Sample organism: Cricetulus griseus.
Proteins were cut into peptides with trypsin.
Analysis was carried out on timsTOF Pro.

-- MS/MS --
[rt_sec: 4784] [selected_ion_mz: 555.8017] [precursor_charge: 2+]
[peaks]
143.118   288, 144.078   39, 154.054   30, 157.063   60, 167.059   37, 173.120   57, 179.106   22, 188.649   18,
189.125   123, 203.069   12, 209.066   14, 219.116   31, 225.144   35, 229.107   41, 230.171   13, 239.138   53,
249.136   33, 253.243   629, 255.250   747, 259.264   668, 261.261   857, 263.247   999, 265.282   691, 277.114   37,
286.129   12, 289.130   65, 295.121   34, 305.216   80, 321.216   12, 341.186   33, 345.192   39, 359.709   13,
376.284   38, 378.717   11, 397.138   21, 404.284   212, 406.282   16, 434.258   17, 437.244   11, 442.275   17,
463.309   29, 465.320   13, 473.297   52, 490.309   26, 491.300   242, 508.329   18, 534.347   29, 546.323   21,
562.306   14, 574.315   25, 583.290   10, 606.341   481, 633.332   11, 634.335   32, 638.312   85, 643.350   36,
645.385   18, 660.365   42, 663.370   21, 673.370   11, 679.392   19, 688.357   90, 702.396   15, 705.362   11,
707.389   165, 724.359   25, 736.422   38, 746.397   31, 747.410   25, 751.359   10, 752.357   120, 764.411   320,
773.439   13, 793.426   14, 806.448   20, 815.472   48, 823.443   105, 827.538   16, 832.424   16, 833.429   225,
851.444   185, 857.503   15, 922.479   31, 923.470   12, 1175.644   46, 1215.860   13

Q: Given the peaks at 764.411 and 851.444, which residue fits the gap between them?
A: Subtraction gives 87.033, which matches the residue mass of serine (S) (87.032).

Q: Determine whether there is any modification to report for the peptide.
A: Yes, it carries a TMTpro tag on the N-terminus.

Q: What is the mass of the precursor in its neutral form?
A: 1109.589 Da, from (m/z − 1.00728) × 2.

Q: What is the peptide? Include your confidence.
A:
  (tmtpro)-VSDTGSAGL (almost certain)

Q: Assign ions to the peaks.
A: 189.125 [y2], 404.284 [b1], 606.341 [b3], 707.389 [b4], 764.411 [b5], 851.444 [b6], 922.479 [b7], 746.397 [b5-H2O], 833.429 [b6-H2O], 376.284 [a1], 679.392 [a4], 823.443 [a6], 305.216 [whole tag]

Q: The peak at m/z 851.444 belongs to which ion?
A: m/z 851.444 is due to b6, that is, the first 6 residues (VSDTGS), charge 1+.

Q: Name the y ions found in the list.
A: y2.

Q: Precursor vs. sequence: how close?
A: The calculated m/z equals 555.8017; accordingly, the error equals -0.1 ppm.